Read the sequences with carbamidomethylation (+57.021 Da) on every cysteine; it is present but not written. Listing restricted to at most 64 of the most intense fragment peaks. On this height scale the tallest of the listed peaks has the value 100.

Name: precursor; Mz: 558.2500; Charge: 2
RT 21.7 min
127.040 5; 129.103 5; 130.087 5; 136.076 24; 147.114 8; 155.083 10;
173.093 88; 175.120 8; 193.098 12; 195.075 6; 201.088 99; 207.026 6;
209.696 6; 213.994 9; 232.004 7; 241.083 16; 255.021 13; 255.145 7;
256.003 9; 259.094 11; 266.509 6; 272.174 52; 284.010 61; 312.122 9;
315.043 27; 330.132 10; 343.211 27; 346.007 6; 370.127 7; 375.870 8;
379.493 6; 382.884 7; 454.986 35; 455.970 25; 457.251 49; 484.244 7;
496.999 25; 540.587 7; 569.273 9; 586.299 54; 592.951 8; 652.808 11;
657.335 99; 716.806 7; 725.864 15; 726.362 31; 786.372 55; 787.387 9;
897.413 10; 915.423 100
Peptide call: AEEEAENAPR
Probability correct: 90%
Modifications: none
Molecular formula: C44H70N14O20
Theoretical neutral mass: 1114.4891 Da
Error: -3.3 ppm
Bond coverage: 8 of 9
Species: Homo sapiens
Measured neutral mass: 1114.485 Da
Stretches of unproven order: A1-E2
Assigned peaks: 915.42 y8 | 657.34 y6 | 201.09 b2 | 173.09 a2 | 786.37 y7 | 586.30 y5 | 272.17 y2 | 457.25 y4 | 343.21 y3 | 241.08 internal EE-H2O | 259.09 internal EE | 330.13 b3 | 897.41 y8-H2O | 569.27 y5-NH3 | 312.12 b3-H2O | 175.12 y1 | 255.15 y2-NH3

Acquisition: Organism of origin: Homo sapiens. These are HCD spectra.